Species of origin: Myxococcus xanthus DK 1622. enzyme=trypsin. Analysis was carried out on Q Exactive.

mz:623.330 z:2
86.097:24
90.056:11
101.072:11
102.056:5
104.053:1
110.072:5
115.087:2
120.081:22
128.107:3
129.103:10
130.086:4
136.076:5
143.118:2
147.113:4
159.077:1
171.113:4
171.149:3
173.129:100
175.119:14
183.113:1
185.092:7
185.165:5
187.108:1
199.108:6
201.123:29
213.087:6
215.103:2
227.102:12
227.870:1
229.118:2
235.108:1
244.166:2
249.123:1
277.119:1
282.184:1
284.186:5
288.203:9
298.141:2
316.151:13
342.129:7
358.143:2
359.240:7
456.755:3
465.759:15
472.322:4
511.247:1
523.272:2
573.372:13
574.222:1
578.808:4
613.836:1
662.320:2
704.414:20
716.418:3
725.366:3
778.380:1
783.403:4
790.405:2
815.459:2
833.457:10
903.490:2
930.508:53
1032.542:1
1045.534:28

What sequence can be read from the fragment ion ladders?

The precursor, m/z 623.330 with charge state 2+, has neutral mass 1244.645 Da.

The y ions, taken from the C-terminus, build up from water plus a proton (19.018):
y1 175.119: +156.101 = R
y2 288.203: +113.084 = L/I
y3 359.240: +71.037 = A
y4 472.322: +113.082 = L/I
y5 573.372: +101.050 = T
y6 704.414: +131.042 = M
y7 833.457: +129.043 = E
y8 930.508: +97.051 = P
y9 1045.534: +115.026 = D
Beyond the last y ion, up to the whole peptide (MH+): 200.12 = tentatively L/I + S, or T + V, order unknown

The b series goes from the N-terminus, and its starting value is a proton (1.007):
b2 201.123: +200.116 = tentatively L/I + S, or T + V, order unknown
b3 316.151: +115.028 = D

Partial sequence: [200.116 Da]DPEMTLALR. Each L may be isoleucine.

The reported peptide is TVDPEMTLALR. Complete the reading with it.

200.116: TV, 200.116 by calculation
Its calculated mass is 1244.643 Da, and the precursor gives 1244.645.

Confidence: 99%
Peak assignments: 86.097: immonium L/I | 102.056: immonium E | 104.053: immonium M | 173.129: a2+ | 175.119: y1+ | 183.113: b2-H2O+ | 185.092: int DP-CO | 187.108: int VD-CO | 199.108: int PE-CO | 201.123: b2+ | 213.087: int DP | 215.103: int VD | 227.102: int PE | 288.203: y2+ | 298.141: b3-H2O+ | 316.151: b3+ | 342.129: int DPE | 358.143: int PEM | 359.240: y3+ | 456.755: y8-H2O++ | 465.759: y8++ | 472.322: y4+ | 523.272: y9++ | 573.372: y5+ | 704.414: y6+ | 833.457: y7+ | 930.508: y8+ | 1045.534: y9+